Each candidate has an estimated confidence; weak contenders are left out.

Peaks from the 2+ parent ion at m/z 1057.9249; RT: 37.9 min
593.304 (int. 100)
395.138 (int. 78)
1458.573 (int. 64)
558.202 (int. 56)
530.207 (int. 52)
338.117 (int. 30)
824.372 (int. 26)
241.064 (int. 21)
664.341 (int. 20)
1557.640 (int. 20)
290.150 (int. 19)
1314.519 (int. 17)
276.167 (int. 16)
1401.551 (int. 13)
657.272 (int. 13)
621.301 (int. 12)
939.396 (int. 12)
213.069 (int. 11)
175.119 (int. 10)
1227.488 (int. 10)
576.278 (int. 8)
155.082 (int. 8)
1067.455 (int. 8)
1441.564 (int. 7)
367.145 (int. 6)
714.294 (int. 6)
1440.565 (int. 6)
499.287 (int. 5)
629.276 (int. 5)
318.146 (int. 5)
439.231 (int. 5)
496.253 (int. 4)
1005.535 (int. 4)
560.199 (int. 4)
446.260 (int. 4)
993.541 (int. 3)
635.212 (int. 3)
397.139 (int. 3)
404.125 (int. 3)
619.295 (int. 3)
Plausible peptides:
1. C(+39.99)PPGYVGSSC(+57.02)QDC(+57.02)APGYTR (75%)
2. other (25%)
Neutral mass: 2113.835 Da
Peak labels: PG internal (155.082), y1 (175.119), a2 (213.069), b2 (241.064), y2 (276.167), PGY internal (318.146), b3 (338.117), a4 (367.145), b4 (395.138), C(+57.02)QD internal (404.125), y3 (439.231), y4 (496.253), a5 (530.207), b5 (558.202), y5-NH3 (576.278), y5 (593.304), a6 (629.276), b6 (657.272), y6 (664.341), b7 (714.294), y7 (824.372), y8 (939.396), y9 (1067.455), y10 (1227.488), y11 (1314.519), y12 (1401.551), y13-H2O (1440.565), y13-H2O isotope (1441.564), y13 (1458.573), y14 (1557.640)

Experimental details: The sample comes from Sus scrofa domesticus. Conditions of this sample: material: decellularized heart extracellular matrix hydrogel. The enzyme used for digestion was trypsin. Acquisition: HCD on Q Exactive HF.